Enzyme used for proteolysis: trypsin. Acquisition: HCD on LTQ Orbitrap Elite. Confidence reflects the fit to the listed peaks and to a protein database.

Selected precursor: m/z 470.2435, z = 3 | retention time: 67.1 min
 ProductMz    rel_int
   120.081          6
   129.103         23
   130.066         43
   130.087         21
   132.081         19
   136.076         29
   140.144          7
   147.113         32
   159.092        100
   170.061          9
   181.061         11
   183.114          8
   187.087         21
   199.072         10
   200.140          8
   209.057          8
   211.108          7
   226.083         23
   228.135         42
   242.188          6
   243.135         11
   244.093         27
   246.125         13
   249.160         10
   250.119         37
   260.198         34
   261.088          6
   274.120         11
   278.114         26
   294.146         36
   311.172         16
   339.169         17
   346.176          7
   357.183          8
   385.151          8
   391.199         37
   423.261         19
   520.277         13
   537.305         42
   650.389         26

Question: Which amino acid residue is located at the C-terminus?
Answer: K, lysine.

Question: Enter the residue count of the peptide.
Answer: It has 11 residues.

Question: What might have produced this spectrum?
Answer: ENLESWLNYLK
Certainty: secure, 99%

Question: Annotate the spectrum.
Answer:
- 129.103: y1-H2O
- 130.087: y1-NH3
- 136.076: Y immonium
- 147.113: y1
- 159.092: W immonium
- 200.140: internal-NL-CO
- 226.083: b2-H2O
- 228.135: internal-NL
- 242.188: y2-H2O
- 243.135: internal-LE
- 244.093: b2
- 246.125: internal-SW-CO
- 250.119: internal-NY-CO
- 260.198: y2
- 274.120: internal-SW
- 278.114: internal-NY
- 339.169: b3-H2O
- 391.199: internal-LNY
- 423.261: y3
- 520.277: y4-NH3
- 537.305: y4
- 650.389: y5

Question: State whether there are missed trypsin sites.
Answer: Zero.

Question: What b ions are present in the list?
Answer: b2.